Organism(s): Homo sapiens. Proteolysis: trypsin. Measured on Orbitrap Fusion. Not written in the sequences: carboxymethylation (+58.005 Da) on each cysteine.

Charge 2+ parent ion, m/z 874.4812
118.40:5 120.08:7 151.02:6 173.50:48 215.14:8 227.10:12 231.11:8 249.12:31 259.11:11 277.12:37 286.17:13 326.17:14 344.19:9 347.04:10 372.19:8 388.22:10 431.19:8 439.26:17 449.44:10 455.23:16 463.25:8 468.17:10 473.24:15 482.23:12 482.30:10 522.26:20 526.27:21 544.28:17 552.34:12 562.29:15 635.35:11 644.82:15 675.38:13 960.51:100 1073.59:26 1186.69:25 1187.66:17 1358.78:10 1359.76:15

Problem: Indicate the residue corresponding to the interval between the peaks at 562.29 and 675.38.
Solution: Here the gap is 113.09, a match for leucine or isoleucine (L/I) with its residue mass of 113.08.

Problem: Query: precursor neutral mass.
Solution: Take the m/z, subtract 1.00728, multiply what remains by 2, and you get 1746.948 Da.

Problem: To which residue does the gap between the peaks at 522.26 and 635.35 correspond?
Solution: The gap equals 113.09 and corresponds to leucine or isoleucine (L/I), which has a residue mass of 113.08.

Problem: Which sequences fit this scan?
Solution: EFITALIPEVILCTK, probability 99%

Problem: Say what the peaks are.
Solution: 522.26 y4 | 635.35 y5 | 960.51 y8 | 1073.59 y9 | 1186.69 y10 | 1358.78 y12 | 277.12 b2 | 562.29 b5 | 675.38 b6 | 259.11 b2-18 | 372.19 b3-18 | 473.24 b4-18 | 544.28 b5-18 | 249.12 a2 | 215.14 internal-IT | 227.10 internal-PE | 326.17 internal-PEV | 439.26 internal-IPEV | 552.34 internal-PEVIL | 120.08 imm(F)

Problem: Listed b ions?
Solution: b2, b5 and b6.

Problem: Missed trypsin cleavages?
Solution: None present.

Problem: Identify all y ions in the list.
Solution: y4, y5, y8, y9, y10 and y12.

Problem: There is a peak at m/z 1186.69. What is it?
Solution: That peak, m/z 1186.69, is y10: the last 10 residues (LIPEVILCTK), charge 1+.